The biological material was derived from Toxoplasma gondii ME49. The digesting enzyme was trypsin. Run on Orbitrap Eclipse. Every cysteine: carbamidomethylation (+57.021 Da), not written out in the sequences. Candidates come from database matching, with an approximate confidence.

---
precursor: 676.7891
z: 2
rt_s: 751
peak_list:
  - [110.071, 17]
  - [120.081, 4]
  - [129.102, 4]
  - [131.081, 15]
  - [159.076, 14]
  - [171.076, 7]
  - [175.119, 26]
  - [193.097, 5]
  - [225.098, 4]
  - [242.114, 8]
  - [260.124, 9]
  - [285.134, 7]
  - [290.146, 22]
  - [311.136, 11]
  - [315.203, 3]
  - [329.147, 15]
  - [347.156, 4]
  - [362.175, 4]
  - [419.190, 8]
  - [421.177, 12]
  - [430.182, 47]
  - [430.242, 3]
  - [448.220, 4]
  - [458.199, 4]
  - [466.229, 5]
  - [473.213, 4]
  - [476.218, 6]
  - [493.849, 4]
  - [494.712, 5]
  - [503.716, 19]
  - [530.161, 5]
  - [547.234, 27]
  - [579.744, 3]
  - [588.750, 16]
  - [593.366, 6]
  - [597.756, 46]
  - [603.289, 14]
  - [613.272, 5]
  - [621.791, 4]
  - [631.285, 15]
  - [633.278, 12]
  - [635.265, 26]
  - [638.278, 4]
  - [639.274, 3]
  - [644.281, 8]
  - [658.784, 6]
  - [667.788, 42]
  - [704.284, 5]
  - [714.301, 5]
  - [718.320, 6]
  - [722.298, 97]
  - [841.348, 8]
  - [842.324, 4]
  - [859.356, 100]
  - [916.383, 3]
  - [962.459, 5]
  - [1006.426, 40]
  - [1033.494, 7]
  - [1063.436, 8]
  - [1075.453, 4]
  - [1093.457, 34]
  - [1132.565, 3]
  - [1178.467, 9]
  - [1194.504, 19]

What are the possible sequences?
SATSFHSSEEDR
Chance of being right: 0.99

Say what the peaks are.
110.071 is imm(H), 120.081 is imm(F), 131.081 is a2, 159.076 is b2, 175.119 is y1, 225.098 is HS internal, 242.114 is b3-H2O, 260.124 is b3, 285.134 is FH internal, 290.146 is y2, 329.147 is b4-H2O, 347.156 is b4, 419.190 is y3, 421.177 is y7-H2O++, 430.182 is y7++, 473.213 is TSFH internal, 476.218 is b5-H2O, 494.712 is y8-H2O++, 503.716 is y8++, 547.234 is y9++, 588.750 is y10-H2O++, 597.756 is y10++, 603.289 is a6, 613.272 is b6-H2O, 631.285 is b6, 633.278 is y11++, 635.265 is y5, 667.788 is p-H2O++, 704.284 is y6-H2O, 718.320 is b7, 722.298 is y6, 841.348 is y7-H2O, 842.324 is y7-NH3, 859.356 is y7, 916.383 is b9-H2O, 1006.426 is y8, 1063.436 is b10, 1075.453 is y9-H2O, 1093.457 is y9, 1178.467 is b11, 1194.504 is y10

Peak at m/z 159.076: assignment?
What appears at m/z 159.076 is b2, namely the first 2 residues (SA), charge 1+.

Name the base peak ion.
The peak at m/z 859.356 is y7: the last 7 residues (HSSEEDR), charge 1+.